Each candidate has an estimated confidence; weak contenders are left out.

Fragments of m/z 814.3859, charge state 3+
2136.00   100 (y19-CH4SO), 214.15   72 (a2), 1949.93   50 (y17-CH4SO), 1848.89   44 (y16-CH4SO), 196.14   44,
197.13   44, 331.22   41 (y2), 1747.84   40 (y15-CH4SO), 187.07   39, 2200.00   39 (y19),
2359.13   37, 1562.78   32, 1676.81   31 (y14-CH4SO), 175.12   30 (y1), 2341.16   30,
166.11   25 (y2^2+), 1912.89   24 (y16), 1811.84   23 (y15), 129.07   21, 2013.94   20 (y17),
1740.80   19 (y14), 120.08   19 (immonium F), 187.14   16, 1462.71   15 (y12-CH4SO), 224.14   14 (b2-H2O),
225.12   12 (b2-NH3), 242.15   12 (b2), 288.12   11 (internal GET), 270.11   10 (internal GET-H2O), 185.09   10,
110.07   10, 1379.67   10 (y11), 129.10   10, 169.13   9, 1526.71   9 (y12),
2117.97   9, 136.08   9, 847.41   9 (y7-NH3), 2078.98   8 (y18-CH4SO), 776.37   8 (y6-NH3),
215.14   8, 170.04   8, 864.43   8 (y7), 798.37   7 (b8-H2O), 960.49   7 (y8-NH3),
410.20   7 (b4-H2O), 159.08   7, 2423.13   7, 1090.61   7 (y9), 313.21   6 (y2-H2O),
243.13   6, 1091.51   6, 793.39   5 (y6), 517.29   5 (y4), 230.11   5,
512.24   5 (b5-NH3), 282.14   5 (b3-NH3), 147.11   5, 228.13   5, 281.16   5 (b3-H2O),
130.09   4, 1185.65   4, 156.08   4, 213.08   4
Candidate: QIGETTADVM(ox)C(cam)EILAFEADRR (confidence 99%)
Modifications: oxidation on M10 and carbamidomethylation on C11; Monoisotopic mass: 2440.1363 Da; Mass error: -0.2 ppm; Matched intensity: 66%; Taxon: Spodoptera frugiperda; Observed mass: 2440.136 Da; Order taken from the database: Q1-I2, G3-E4, D8-V9, C11-E12, F16-E17, A18-D19

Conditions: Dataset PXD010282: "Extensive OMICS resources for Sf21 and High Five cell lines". Species listed for the study: Spodoptera frugiperda and Trichoplusia ni. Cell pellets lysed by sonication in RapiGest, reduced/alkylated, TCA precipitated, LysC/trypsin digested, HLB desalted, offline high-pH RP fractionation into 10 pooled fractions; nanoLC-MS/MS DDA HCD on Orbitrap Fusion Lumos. Sample details: strain: Sf21; material: cells; extract: tryptic peptides, high pH reversed-phase prefractionated; method: MaxQuant Andromeda peak list, HCD FTMS. Digestion of the proteins employed trypsin. Fragment peaks have been charge-reduced to 1+ wherever their charge could be determined.